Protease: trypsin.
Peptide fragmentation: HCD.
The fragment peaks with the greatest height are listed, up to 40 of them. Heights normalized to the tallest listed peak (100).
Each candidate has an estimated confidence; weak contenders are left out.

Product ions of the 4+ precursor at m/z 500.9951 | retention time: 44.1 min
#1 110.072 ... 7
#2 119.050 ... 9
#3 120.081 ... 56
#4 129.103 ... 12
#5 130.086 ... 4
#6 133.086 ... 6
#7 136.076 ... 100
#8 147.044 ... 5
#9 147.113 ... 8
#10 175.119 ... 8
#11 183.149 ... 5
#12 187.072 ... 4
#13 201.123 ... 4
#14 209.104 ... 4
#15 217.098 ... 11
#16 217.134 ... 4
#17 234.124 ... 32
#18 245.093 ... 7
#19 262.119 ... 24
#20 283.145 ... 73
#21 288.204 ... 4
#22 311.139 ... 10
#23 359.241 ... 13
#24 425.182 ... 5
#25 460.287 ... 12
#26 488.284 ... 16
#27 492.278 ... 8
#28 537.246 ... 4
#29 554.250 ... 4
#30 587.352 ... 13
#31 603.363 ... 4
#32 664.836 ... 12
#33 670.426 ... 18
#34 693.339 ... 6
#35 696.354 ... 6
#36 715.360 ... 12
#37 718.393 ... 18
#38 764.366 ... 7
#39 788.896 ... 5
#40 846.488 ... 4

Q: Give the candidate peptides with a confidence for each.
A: YFNFTTEDHKMVEALR (very strong)

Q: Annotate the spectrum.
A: [(136.076, "imm(Y)"), (283.145, "a2"), (120.081, "imm(F)"), (234.124, "FN-28 internal"), (262.119, "FN internal"), (718.393, "y6"), (488.284, "y4"), (359.241, "y3"), (587.352, "y5"), (715.360, "y12(2+)"), (664.836, "y11(2+)"), (311.139, "b2"), (175.119, "y1"), (492.278, "y8(2+)"), (110.072, "imm(H)"), (425.182, "b3"), (788.896, "y13(2+)"), (846.488, "y7"), (288.204, "y2")]